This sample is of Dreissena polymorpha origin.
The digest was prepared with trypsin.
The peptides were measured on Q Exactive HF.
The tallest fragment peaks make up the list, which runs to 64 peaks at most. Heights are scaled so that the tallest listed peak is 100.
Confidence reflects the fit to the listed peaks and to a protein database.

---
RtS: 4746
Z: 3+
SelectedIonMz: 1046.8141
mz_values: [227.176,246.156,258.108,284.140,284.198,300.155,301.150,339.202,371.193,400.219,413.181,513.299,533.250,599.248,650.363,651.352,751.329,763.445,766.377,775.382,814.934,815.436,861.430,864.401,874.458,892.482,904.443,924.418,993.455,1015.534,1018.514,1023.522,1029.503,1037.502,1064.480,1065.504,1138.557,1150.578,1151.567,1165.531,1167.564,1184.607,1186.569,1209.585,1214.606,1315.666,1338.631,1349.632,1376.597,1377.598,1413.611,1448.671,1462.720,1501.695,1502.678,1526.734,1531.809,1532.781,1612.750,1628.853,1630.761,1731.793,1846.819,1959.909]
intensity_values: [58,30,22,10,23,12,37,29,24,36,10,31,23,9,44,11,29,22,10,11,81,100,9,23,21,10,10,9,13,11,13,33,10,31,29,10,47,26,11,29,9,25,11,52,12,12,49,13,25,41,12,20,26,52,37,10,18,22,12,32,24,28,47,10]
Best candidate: ILGEATMYADNIDTEYEADMELHLVN[Ammonia-loss]GK
Chance of being right: 75%
Peak labels:
227.176: b2
1501.695: y13
1209.585: y11
1338.631: y12
1138.557: y10
1846.819: y16
650.363: y6
301.150: y3
400.219: y4
1023.522: y9
1037.502: a10
513.299: y5
1731.793: y15
371.193: int(LGEA)
1630.761: y14
284.198: b3
763.445: y7
258.108: int(GEA)
300.155: int(LGE)
1612.750: y14-H2O
1065.504: b10
892.482: y8
1959.909: y17
861.430: b8-H2O